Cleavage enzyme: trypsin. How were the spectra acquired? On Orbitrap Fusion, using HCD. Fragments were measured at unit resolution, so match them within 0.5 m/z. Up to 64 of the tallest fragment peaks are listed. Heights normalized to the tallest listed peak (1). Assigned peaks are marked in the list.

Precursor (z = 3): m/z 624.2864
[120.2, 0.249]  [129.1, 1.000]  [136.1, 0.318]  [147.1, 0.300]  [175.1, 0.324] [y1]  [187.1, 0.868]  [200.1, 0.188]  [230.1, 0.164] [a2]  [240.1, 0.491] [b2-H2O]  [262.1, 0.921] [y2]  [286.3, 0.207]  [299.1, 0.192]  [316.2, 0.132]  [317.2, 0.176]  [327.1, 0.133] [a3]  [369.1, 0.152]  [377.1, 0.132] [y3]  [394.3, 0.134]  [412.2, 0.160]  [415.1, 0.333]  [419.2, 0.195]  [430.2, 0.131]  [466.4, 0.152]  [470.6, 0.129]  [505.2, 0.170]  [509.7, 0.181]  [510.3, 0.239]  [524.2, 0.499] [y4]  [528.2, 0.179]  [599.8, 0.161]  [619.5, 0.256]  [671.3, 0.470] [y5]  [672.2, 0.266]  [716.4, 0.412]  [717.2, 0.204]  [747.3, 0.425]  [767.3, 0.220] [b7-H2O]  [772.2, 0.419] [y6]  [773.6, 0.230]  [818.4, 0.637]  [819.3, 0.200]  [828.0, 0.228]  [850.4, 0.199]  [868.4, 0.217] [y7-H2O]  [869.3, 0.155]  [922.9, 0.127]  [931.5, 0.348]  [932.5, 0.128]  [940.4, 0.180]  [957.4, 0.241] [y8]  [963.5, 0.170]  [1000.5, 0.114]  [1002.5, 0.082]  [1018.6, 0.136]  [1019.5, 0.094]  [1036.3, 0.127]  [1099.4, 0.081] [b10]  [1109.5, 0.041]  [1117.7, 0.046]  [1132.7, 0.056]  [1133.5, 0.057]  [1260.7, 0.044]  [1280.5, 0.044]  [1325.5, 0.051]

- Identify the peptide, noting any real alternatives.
  EKPSDDLEANTFFDSR (0.99)

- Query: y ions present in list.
  y1, y2, y3, y4, y5, y6 and y8.

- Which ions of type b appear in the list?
  b10.